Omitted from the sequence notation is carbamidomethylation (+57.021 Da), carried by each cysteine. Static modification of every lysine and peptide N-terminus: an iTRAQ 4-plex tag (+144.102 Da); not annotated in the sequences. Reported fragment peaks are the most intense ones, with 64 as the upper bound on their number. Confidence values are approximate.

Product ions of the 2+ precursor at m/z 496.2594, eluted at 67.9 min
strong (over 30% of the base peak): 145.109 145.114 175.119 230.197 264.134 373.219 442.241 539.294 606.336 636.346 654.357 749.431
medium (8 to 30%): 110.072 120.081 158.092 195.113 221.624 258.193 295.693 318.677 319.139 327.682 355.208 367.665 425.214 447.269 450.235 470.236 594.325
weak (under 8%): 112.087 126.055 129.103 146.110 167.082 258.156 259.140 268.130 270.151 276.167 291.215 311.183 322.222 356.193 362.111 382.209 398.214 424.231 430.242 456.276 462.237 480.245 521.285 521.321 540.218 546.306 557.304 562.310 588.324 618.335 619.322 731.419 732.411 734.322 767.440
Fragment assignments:
175.119	y1
276.167	y2
373.219	y3
540.218	y4
319.139	y5^2+
734.322	y6
367.665	y6^2+
258.193	b1
158.092	y1-17
258.156	y2-18
259.140	y2-17
355.208	y3-18
356.193	y3-17
442.241	y4-98
221.624	y4-98^2+
539.294	y5-98
270.151	y5-98^2+
636.346	y6-98
318.677	y6-98^2+
521.321	b4-98
230.197	a1
447.269	prec-98^2+
195.113	int. PP
362.111	int. PPS[+79.9663]
112.087	immonium R-17
145.109	tag ion
146.110	tag ion isotope
Likeliest peptide: LPPS[+79.9663]PTR, very strong
Elemental formula: C38[13C]3H71N11[15N]O14P | Monoisotopic mass: 990.5021 Da | Mass error: +2.1 ppm | Explained intensity: 60% | Precursor neutral mass: 990.504 Da

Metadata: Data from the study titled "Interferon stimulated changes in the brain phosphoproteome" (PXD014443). The biological material was derived from Mus musculus. Experimental condition: material: primary astrocytes; extract: singly phosphorylated peptides; fraction: 2. The digesting enzyme was trypsin. The mass spectrometer used for acquisition was Q Exactive.